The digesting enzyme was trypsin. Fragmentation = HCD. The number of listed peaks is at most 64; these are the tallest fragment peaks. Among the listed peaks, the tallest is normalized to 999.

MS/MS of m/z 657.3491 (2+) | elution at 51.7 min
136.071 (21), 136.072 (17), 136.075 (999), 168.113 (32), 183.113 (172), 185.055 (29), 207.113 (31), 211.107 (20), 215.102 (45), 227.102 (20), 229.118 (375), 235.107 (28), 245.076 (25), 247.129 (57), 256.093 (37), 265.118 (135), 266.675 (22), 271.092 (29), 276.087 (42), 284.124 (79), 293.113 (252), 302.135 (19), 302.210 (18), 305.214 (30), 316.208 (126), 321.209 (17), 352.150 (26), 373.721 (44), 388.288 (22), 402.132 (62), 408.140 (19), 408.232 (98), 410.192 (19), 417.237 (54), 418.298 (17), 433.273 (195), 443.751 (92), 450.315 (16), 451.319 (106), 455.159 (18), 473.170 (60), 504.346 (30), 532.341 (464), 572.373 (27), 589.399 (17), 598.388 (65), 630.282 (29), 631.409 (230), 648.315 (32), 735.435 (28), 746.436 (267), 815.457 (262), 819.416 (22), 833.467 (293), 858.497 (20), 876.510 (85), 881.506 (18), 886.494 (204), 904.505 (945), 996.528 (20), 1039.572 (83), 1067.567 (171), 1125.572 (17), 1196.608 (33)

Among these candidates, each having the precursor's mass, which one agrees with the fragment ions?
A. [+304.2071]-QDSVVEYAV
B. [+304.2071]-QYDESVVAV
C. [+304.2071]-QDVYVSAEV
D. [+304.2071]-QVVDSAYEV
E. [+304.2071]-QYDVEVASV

Answer: D ([+304.2071]-QVVDSAYEV). b and y ions with a match: 4 for A, 3 for B, 5 for C, 10 for D and 2 for E.

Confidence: 99%
Identified fragments: 136.075 [imm. Y] | 207.113 [internal-AY-CO] | 215.102 [internal-VD] | 229.118 [y2-H2O] | 235.107 [internal-AY] | 247.129 [y2] | 265.118 [internal-YE-CO] | 284.124 [internal-VDS-H2O] | 293.113 [internal-YE] | 302.135 [internal-VDS] | 305.214 [tag ion] | 410.192 [y3] | 433.273 [b1] | 504.346 [a2] | 532.341 [b2] | 631.409 [b3] | 746.436 [b4] | 815.457 [b5-H2O] | 833.467 [b5] | 876.510 [a6] | 886.494 [b6-H2O] | 904.505 [b6] | 1039.572 [a7] | 1067.567 [b7] | 1196.608 [b8]